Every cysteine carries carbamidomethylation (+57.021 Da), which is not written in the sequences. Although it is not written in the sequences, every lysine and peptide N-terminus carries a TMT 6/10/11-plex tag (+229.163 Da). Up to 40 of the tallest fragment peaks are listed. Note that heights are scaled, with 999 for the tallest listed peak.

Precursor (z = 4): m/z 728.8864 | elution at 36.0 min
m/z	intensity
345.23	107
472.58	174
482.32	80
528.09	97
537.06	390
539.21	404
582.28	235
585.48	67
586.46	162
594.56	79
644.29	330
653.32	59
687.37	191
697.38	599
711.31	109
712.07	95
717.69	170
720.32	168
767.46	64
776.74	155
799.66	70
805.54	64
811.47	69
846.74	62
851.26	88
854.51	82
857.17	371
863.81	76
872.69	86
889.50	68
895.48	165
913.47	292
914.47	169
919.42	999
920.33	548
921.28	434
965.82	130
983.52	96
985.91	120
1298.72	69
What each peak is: 697.38 = a4; 539.21 = y10 3+; 537.06 = y5 2+; 857.17 = y18 3+; 644.29 = y13 3+; 582.28 = y11 3+; 687.37 = y14 3+; 472.58 = y4 2+; 586.46 = y3; 965.82 = y13 2+; 985.91 = b15 2+; 345.23 = b1; 983.52 = b6; 872.69 = y11 2+; 854.51 = b5; 482.32 = b2; 594.56 = y6 2+; 811.47 = y17 3+; 1298.72 = b9; 846.74 = b18 3+
First choice: DHNEEEGEETGLRDEKPIK, 0.99
PTMs: only the fixed ones | Chemical formula: C115[13C]12H205N30[15N]3O44 | Monoisotopic mass: 2911.5132 Da | Error: +1.1 ppm | Intensity explained: 49% | Species: Homo sapiens | Order not shown by the fragments: N3-E5, G7-E8, T10-R13, P17-I18

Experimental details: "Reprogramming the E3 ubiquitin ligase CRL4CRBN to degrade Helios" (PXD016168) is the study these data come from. Organism(s): Homo sapiens. The sample: run type: fraction series; strain: Jurkat; material: cells; health: T-cell acute lymphoblastic leukemia cell line; time: 4 hours; tmt channels: vehicle (DMSO) x3, ALV1 1 µM, ALV2 1 µM; fraction: 14. Digested with trypsin. Spectra were acquired by CID fragmentation; the instrument was Orbitrap Fusion Lumos. Fragment masses are of low resolution, good to about 0.5 m/z.